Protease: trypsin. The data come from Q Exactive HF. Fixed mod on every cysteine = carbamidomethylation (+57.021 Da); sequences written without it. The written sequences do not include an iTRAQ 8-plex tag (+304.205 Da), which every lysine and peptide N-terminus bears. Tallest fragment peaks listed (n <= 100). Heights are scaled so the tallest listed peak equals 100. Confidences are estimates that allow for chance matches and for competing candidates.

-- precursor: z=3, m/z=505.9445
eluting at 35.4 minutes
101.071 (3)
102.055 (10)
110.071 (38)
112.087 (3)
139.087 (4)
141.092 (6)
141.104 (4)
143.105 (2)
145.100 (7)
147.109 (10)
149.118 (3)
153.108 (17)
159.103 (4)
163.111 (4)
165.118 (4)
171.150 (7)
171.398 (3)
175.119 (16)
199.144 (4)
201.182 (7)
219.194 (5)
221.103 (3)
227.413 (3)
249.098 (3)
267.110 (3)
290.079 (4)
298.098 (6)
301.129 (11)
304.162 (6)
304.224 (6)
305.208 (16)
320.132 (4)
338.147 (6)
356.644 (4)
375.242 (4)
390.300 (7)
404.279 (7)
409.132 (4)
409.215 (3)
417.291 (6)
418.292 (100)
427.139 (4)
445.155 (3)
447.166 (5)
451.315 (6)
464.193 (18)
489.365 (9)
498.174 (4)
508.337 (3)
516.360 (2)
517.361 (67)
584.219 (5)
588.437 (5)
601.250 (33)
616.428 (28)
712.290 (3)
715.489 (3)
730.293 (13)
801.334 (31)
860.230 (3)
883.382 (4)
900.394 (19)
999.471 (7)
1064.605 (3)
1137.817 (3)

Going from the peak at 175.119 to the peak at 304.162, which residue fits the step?
Between the peaks lies a gap of 129.043, matching glutamate (E), for which the residue mass is 129.043.

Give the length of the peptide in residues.
It contains 10 residues.

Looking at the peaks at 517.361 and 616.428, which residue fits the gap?
The distance between the peaks is 99.067, which fits the residue mass of valine (V), 99.068.

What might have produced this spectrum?
LVVVAEHCER
Estimated confidence: 99%
Runners-up: none

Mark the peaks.
102.055: E immonium
110.071: H immonium
112.087: R-17 immonium
171.150: internal VV-28
175.119: y1
199.144: internal VV
249.098: internal EH-18
267.110: internal EH
290.079: internal CE
298.098: internal HC
301.129: y4(2+)
304.162: y2
320.132: internal AEH-18
338.147: internal AEH
356.644: y5-18(2+)
390.300: a1
409.132: internal EHC-18
418.292: b1
427.139: internal EHC
447.166: y3-17
464.193: y3
489.365: a2
498.174: internal AEHC
517.361: b2
584.219: y4-17
588.437: a3
601.250: y4
616.428: b3
712.290: y5-18
715.489: b4
730.293: y5
801.334: y6
883.382: y7-17
900.394: y7
999.471: y8

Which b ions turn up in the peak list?
b1, b2, b3 and b4.